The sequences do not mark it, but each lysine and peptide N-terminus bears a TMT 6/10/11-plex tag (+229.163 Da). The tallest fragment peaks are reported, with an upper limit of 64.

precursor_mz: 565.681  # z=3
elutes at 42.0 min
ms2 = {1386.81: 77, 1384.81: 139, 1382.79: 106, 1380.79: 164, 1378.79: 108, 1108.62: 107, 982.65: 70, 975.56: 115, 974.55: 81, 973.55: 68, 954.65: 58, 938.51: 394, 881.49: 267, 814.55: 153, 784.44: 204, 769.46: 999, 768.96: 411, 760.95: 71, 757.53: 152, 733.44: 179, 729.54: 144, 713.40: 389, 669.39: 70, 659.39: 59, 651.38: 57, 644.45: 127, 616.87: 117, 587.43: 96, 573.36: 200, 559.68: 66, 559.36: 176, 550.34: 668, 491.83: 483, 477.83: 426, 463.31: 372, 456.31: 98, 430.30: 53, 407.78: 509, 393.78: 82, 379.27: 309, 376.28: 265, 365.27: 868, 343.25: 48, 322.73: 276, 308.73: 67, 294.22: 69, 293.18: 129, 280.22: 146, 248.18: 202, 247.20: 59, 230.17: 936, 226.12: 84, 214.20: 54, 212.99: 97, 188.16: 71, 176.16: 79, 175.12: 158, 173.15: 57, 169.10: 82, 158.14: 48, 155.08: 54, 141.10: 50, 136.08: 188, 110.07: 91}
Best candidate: KGIGPAYSSK - confident, 99%
Modifications: only the fixed ones
Chemical formula: C69[13C]12H134N15[15N]3O20
Bonds covered: 9 of 9
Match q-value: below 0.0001
Protein's organism: Equus caballus
Fragment assignments:
  376.28 y1
  463.31 y2
  550.34 y3
  713.40 y4
  784.44 y5
  881.49 y6
  938.51 y7
  1108.62 y9
  587.43 b1
  294.22 b1++
  644.45 b2
  322.73 b2++
  757.53 b3
  379.27 b3++
  814.55 b4
  407.78 b4++
  456.31 b5++
  982.65 b6
  491.83 b6++
  573.36 b7++
  616.87 b8++
  651.38 b9-H2O++
  729.54 a3
  954.65 a6
  559.68 precursor-H2O+++
  141.10 int(PA-CO)
  155.08 int(GP)
  169.10 int(PA)
  226.12 int(GPA)
  136.08 immonium Y
  230.17 intact tag

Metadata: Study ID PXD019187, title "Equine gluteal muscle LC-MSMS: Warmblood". organism=Equus caballus. Experimental condition: strain: Warmblood; material: gluteus medius muscle; mixed groups: myofibrillar myopathy and control horses in one TMT10 set; extract: RIPA buffer protein extract, tryptic peptides. The digestion used trypsin. The mass spectrometer was Q Exactive HF.